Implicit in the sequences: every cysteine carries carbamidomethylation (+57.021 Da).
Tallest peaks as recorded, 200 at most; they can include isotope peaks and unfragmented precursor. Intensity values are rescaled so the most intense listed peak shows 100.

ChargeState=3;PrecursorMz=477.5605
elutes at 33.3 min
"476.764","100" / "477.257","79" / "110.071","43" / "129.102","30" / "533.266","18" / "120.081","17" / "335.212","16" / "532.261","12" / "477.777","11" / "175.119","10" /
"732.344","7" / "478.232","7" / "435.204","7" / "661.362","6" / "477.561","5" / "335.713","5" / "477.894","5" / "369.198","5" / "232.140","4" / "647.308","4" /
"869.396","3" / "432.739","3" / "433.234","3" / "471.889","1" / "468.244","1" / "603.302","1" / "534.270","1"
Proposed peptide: HSLSHHENWQR - 0.99
Formula: C61H87N23O18; Error: -0.2 ppm; Share of listed intensity explained: 23%; Bond coverage: 5 of 10; From protein: Sarcosine oxidase subunit beta (soxB, Q88R11); Organism: Pseudomonas putida; Observed mass: 1429.660 Da
Identified fragments:
- Imm-H, 110.07
- y1, 175.12
- y5, 732.34
- parent 3+ 13C2, 478.23
- y6 2+, 435.20
- parent 3+, 477.56
- parent 3+ 13C, 477.89
- y10 2+, 647.31
- y6, 869.40
- parent-NH3 3+, 471.89
- y4, 603.30

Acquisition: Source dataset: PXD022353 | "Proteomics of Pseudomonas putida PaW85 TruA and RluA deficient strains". Organism of origin: Pseudomonas putida KT2440. Proteins were cut into peptides with trypsin. Acquisition instrument: LTQ Orbitrap XL.